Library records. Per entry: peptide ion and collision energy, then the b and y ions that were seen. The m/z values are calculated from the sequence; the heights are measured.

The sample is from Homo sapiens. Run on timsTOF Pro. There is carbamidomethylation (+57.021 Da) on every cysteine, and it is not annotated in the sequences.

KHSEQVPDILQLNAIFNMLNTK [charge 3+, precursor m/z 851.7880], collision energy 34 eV
[
248.160=0.72 "y2"
353.193=0.18 "b3"
362.203=0.08 "y3"
403.711=0.18 "b7^2+"
461.225=0.27 "b8^2+"
475.287=0.54 "y4"
482.236=0.22 "b4"
517.767=0.80 "b9^2+"
574.309=0.74 "b10^2+"
583.305=0.25 "y10^2+"
606.328=0.47 "y5"
610.294=0.34 "b5"
638.338=0.81 "b11^2+"
639.847=0.42 "y11^2+"
694.880=0.35 "b12^2+"
703.877=0.34 "y12^2+"
709.363=0.65 "b6"
720.371=0.12 "y6"
751.902=0.37 "b13^2+"
760.419=0.37 "y13^2+"
787.420=0.20 "b14^2+"
806.416=0.20 "b7"
843.962=0.55 "b15^2+"
867.439=1.00 "y7"
917.497=0.17 "b16^2+"
921.442=0.08 "b8"
923.001=0.24 "y16^2+"
974.518=0.08 "b17^2+"
980.523=0.43 "y8"
1034.526=0.64 "b9"
1036.564=0.45 "y18^2+"
1040.038=0.24 "b18^2+"
1051.560=0.80 "y9"
1096.580=0.39 "b19^2+"
1144.601=0.17 "y20^2+"
1147.611=0.33 "b10"
1153.602=0.08 "b20^2+"
1165.603=0.39 "y10"
1204.126=0.50 "b21^2+"
1275.669=0.41 "b11"
1278.688=0.09 "y11"
]

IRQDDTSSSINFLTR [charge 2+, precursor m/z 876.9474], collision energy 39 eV
[
513.278=0.17 "b4"
536.319=1.00 "y4"
628.305=0.70 "b5"
1103.533=0.39 "b10"
1125.590=0.41 "y10"
1240.617=0.89 "y11"
1364.644=0.20 "b12"
]

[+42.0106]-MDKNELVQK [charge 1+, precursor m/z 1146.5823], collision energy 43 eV
[
374.240=0.69 "y3"
487.324=1.00 "y4"
531.223=0.42 "b4"
660.266=0.17 "b5"
730.409=0.81 "y6"
773.350=0.83 "b6"
858.504=0.53 "y7"
872.418=0.20 "b7"
]

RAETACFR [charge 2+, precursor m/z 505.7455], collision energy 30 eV
[
357.188=0.54 "b3"
458.236=0.24 "b4"
482.218=0.43 "y3"
529.273=0.79 "b5"
553.255=0.55 "y4"
654.303=0.22 "y5"
689.304=1.00 "b6"
783.345=0.37 "y6"
836.372=0.49 "b7"
854.383=0.71 "y7"
]

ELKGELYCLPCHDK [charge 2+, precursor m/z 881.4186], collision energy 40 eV
[
399.199=0.47 "y3"
428.250=0.69 "b4"
557.293=0.99 "b5"
559.229=0.12 "y4"
656.282=1.00 "y5"
670.377=0.66 "b6"
769.366=0.13 "y6"
833.440=0.52 "b7"
929.397=0.52 "y7"
993.471=0.46 "b8"
1092.460=0.48 "y8"
1106.555=0.22 "b9"
1205.544=0.26 "y9"
1363.638=0.12 "b11"
1391.608=0.53 "y11"
]

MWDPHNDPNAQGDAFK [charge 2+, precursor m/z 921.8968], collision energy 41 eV
[
294.181=0.51 "y2"
318.127=0.33 "b2"
365.218=0.18 "y3"
433.154=0.57 "b3"
480.245=0.33 "y4"
530.207=0.09 "b4"
537.267=0.72 "y5"
665.325=0.28 "y6"
667.266=0.39 "b5"
736.362=0.41 "y7"
781.309=0.57 "b6"
850.405=0.23 "y8"
896.336=0.12 "b7"
947.458=1.00 "y9"
1062.485=0.09 "y10"
1176.528=0.39 "y11"
1178.468=0.61 "b10"
1306.527=0.25 "b11"
1313.587=0.08 "y12"
1410.640=0.20 "y13"
1478.575=0.20 "b13"
]

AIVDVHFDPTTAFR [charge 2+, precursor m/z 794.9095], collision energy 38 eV
[
284.197=0.69 "b3"
322.187=0.48 "y2"
393.224=1.00 "y3"
399.224=0.61 "b4"
498.292=0.61 "b5"
635.351=0.28 "b6"
692.373=0.79 "y6"
782.420=0.34 "b7"
807.400=0.87 "y7"
897.446=0.48 "b8"
954.468=0.43 "y8"
1091.527=0.71 "y9"
1095.547=0.26 "b10"
1190.595=0.76 "y10"
1305.622=0.14 "y11"
]

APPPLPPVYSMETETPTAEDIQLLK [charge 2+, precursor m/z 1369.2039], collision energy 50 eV
[
260.197=1.00 "y2"
266.150=0.44 "b3"
476.287=0.42 "b5"
614.424=0.17 "y5"
932.524=0.61 "b9"
]